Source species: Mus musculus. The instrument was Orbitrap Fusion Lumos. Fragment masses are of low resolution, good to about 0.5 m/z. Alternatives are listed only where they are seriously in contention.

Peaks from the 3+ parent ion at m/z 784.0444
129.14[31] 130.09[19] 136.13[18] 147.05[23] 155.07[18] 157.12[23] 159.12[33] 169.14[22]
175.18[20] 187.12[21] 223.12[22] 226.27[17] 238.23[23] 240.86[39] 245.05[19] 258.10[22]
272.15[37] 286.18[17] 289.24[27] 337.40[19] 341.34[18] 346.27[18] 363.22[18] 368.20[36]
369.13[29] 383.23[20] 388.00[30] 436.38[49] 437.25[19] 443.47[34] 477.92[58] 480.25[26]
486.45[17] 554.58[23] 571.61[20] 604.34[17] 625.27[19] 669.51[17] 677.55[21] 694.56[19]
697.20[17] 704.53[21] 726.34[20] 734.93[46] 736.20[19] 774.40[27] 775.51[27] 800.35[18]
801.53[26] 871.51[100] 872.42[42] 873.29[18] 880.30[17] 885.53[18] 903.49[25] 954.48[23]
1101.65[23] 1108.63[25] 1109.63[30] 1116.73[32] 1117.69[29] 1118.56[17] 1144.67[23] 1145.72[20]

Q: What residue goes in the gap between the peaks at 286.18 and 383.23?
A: Gap of 97.05 observed, consistent with residue mass 97.05 for proline (P).

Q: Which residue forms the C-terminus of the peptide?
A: Arginine (R).

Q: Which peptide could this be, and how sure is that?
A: REPPPPQTLGAPGT[Phospho]PPQADSTR
How sure: near certain, 98%

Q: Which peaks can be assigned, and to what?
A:
871.51,y8
477.92,y9-H3PO4++
436.38,y8++
872.42,y8 M+1
240.86,b4++
129.14,a1
1109.63,y10
388.00,y7++
774.40,y7
289.24,b5++
480.25,b4
903.49,b8
157.12,y1-H2O
954.48,y9-H3PO4
1144.67,b11
258.10,a2 or y2-H2O
1145.72,b11 M+1
383.23,b3
175.18,y1
363.22,y3
885.53,b8-H2O
286.18,b2

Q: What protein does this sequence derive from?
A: Splicing factor, arginine/serine-rich 19 (Scaf1, Q5U4C3), residues 315 to 336.

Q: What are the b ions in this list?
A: b2, b3, b4, b5, b8 and b11.

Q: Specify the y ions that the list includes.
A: y1, y3, y7, y8 and y10.